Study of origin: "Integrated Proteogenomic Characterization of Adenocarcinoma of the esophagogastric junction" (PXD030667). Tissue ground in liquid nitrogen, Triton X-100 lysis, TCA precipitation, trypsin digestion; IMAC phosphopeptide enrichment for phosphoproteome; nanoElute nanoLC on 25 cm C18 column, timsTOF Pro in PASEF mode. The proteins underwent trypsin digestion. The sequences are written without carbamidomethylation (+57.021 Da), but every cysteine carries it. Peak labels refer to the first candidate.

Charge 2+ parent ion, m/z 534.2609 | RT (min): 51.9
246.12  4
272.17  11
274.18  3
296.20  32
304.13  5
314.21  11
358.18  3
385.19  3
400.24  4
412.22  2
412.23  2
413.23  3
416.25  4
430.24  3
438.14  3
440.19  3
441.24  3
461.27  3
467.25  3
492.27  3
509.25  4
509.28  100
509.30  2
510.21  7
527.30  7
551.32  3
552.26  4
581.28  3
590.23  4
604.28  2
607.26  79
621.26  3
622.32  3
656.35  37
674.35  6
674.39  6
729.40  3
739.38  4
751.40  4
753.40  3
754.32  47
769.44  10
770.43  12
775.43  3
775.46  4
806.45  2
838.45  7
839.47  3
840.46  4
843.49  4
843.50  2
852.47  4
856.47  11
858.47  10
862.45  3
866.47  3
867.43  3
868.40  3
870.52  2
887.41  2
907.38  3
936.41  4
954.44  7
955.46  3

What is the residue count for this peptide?
9 residues.

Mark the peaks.
272.17: y2, 296.20: b3-H2O, 304.13: y5 2+, 314.21: b3, 412.23: y4-H3PO4, 461.27: b4, 509.28: y5-H3PO4, 510.21: y4, 590.23: y5-NH3, 607.26: y5, 656.35: y6-H3PO4, 754.32: y6, 769.44: y7-H3PO4, 856.47: y8-H3PO4, 936.41: y8-H2O, 954.44: y8

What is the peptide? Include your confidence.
{"LSLFPAS(+79.97)PR": "confident, 99%"}

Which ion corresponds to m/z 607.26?
You are looking at y5 at m/z 607.26, which corresponds to the last 5 residues (PASPR), charge 1+.